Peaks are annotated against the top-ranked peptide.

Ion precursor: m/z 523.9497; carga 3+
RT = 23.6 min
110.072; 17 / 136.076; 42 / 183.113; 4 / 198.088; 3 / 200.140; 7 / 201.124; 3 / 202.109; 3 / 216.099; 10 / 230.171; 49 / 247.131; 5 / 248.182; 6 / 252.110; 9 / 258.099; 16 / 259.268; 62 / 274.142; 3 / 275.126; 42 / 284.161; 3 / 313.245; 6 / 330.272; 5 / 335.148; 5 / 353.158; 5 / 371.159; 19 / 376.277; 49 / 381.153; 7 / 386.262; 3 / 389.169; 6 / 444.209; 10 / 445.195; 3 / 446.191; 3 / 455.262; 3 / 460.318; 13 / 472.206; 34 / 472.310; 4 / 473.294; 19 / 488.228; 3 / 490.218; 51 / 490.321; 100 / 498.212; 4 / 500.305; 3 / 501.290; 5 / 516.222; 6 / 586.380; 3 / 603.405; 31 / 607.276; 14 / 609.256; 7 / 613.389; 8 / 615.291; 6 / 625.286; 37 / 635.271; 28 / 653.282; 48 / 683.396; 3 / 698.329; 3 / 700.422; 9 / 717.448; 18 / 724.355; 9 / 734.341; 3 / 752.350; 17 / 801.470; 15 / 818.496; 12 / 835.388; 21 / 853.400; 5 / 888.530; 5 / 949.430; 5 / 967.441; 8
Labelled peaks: 376.277 [y1], 490.321 [y2], 603.405 [y3], 717.448 [y4], 818.496 [y5], 275.126 [b2], 389.169 [b3], 490.218 [b4], 653.282 [b5], 752.350 [b6], 853.400 [b7], 967.441 [b8], 472.310 [y2-H2O], 473.294 [y2-NH3], 586.380 [y3-NH3], 700.422 [y4-NH3], 801.470 [y5-NH3], 371.159 [b3-H2O], 472.206 [b4-H2O], 635.271 [b5-H2O], 734.341 [b6-H2O], 835.388 [b7-H2O], 949.430 [b8-H2O], 247.131 [a2], 625.286 [a5], 724.355 [a6], 183.113 [int. VT-H2O], 198.088 [int. NT-H2O], 201.124 [int. VT], 216.099 [int. NT], 252.110 [int. HN], 335.148 [int. HNT-H2O], 353.158 [int. HNT], 516.222 [int. HNTY], 110.072 [H immonium], 136.076 [Y immonium], 230.171 [cleaved tag]
Proposed peptide: HHNTYVTNLNK[+229.1629] (very high, 99%)
Mods: a TMT 6/10/11-plex tag on K11; Chemical formula: C66[13C]4H109N20[15N]O20; Monoisotopic mass: 1568.8262 Da; Precursor error: +0.7 ppm; Matched intensity: 78%; Bond coverage: 9 of 10; Protein match: Superoxide dismutase [Mn] (sodA, P54375); Taxon: Bacillus subtilis

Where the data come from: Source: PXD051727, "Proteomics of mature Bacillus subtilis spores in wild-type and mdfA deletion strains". The sample was sourced from Bacillus subtilis PY79. Experimental condition: strain: PY79; material: mature spores; extract: high pH reversed-phase peptide fraction; fraction: 4. Protease used: trypsin. Measured on Orbitrap Fusion.